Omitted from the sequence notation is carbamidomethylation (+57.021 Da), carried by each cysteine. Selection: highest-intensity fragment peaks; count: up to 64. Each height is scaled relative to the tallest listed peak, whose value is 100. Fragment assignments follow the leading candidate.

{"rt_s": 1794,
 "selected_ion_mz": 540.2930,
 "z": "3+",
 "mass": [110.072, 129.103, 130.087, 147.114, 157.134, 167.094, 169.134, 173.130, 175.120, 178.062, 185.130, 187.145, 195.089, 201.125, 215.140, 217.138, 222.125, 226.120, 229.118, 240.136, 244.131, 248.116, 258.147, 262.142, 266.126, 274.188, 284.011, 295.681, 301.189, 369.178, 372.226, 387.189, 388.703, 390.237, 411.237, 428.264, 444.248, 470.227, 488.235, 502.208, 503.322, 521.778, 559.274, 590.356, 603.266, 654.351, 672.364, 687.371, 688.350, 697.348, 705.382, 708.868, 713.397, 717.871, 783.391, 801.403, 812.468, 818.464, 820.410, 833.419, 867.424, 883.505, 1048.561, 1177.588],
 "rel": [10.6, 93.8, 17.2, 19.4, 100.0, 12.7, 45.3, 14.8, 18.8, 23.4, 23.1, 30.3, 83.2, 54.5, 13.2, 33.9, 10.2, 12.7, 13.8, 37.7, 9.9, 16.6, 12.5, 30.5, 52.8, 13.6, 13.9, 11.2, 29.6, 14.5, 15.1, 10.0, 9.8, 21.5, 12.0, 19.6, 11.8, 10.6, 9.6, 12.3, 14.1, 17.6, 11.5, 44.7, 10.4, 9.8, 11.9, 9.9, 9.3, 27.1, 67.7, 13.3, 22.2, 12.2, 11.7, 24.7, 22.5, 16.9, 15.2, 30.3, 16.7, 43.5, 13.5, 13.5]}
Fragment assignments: {"147.114": "y1", "262.142": "y2", "390.237": "y3", "503.322": "y4", "590.356": "y5", "295.681": "y5++", "705.382": "y6", "818.464": "y7", "1048.561": "y9", "717.871": "y12++", "185.130": "b2", "672.364": "b6", "801.403": "b7", "129.103": "y1-H2O", "130.087": "y1-NH3", "244.131": "y2-H2O", "372.226": "y3-H2O", "687.371": "y6-H2O", "688.350": "y6-NH3", "708.868": "y12-H2O++", "654.351": "b6-H2O", "783.391": "b7-H2O", "157.134": "a2", "369.178": "internal-EKE-H2O", "387.189": "internal-EKE", "444.248": "internal-DSLK", "488.235": "internal-EKET"}
Best candidate: AIEKETELDSLKDK
Certainty: 99%
Molecular formula: C69H119N17O27
Calculated monoisotopic mass: 1617.8461 Da
Precursor mass error: +6.8 ppm
Bonds covered: 10 of 13
Neutral mass: 1617.857 Da
Residues whose order the peaks leave open: A1-I2, E3-E5

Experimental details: The material is from Homo sapiens. Protease: trypsin. The peptide ions were fragmented by HCD.